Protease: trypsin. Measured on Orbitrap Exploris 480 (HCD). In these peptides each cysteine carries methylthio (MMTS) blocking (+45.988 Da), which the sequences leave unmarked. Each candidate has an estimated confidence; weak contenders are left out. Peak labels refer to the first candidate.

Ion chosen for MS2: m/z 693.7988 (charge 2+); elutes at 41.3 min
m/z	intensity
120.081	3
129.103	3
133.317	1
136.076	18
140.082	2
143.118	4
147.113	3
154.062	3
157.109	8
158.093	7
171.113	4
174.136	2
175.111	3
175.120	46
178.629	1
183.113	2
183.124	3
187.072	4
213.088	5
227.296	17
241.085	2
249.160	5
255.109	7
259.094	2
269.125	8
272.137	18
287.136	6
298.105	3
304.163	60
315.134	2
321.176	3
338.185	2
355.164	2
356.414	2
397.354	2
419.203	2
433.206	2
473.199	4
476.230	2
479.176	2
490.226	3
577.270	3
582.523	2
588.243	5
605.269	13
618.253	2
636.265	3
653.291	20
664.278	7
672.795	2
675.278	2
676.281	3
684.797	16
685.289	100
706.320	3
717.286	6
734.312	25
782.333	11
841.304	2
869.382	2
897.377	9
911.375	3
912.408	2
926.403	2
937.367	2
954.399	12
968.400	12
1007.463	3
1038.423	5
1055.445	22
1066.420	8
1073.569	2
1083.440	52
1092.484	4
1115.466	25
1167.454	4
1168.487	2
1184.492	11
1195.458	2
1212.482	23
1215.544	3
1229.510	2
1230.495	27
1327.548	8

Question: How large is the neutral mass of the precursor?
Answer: 1385.583 Da. Working: subtract the proton mass 1.00728 from the m/z, then multiply by 2.

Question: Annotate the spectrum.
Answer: y1 at 175.12, y2 at 304.16, y3 at 433.21, y4 at 490.23, y5 at 653.29, y6 at 782.33, y7 at 911.38, y8 at 968.40, y9 at 1115.47, y10 at 1230.50, b2 at 272.14, b3 at 419.20, b4 at 476.23, b5 at 605.27, b6 at 734.31, b7 at 897.38, b8 at 954.40, b9 at 1083.44, b10 at 1212.48, y1-H2O at 157.11, y1-NH3 at 158.09, y2-NH3 at 287.14, y4-NH3 at 473.20, y5-NH3 at 636.27, b2-NH3 at 255.11, b5-NH3 at 588.24, b6-NH3 at 717.29, b8-NH3 at 937.37, b9-NH3 at 1066.42, b10-NH3 at 1195.46, a6 at 706.32, a7 at 869.38, a8 at 926.40, a9 at 1055.45, a10 at 1184.49, p-H2O++ at 684.80, p-NH3++ at 685.29, internal-GE at 187.07, internal-EE-H2O at 241.09, internal-EE at 259.09, internal-GEEY at 479.18, F immonium at 120.08, Y immonium at 136.08

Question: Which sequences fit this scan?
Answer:
  RDFGEEYGEER (99%)

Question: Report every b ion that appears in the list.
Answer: b2, b3, b4, b5, b6, b7, b8, b9 and b10.